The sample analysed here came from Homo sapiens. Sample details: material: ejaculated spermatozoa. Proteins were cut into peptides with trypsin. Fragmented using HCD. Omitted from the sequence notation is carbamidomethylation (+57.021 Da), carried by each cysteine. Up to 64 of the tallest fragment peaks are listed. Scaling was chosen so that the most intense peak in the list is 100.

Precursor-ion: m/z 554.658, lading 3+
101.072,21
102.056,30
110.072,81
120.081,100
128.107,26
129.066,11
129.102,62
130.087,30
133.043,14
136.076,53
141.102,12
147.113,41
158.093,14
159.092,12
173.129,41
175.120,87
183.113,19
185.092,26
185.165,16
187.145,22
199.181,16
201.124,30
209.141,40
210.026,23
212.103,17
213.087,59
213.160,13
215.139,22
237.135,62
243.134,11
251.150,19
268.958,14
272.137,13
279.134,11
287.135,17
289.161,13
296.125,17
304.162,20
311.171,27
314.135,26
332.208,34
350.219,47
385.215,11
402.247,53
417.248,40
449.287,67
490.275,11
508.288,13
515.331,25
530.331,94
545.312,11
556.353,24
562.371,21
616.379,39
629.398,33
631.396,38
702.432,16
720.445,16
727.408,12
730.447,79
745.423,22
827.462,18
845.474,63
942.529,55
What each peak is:
175.120: y1 +R
304.162: y2 +E
417.248: y3 +I
530.331: y4 +L
629.398: y5 +V
730.447: y6 +T
845.474: y7 +D
942.529: y8 +P
237.135: b2 +HV
350.219: b3 +I
449.287: b4 +V
562.371: b5 +L
720.445: b7 +SA
158.093: y1-NH3
287.135: y2-NH3
827.462: y7-H2O
332.208: b3-H2O
631.396: b6-H2O
702.432: b7-H2O
508.288: b10-H2O(2+)
209.141: a2
173.129: internal-LS-CO
183.113: internal-LS-H2O
185.092: internal-PD-CO
185.165: internal-VI-CO
201.124: internal-LS
213.087: internal-PD
213.160: internal-VI
215.139: internal-IE-CO
243.134: internal-IE
296.125: internal-PDT-H2O
314.135: internal-PDT
102.056: imm(E)
110.072: imm(H)
Call: HVIVLSAPDTVLIER (very strong, 99%)
Chemical formula: C75H128N20O22 | Calculated mass: 1660.9512 Da | Bond coverage: 12 of 14 | Protein's organism: Homo sapiens | Measured neutral mass: 1660.952 Da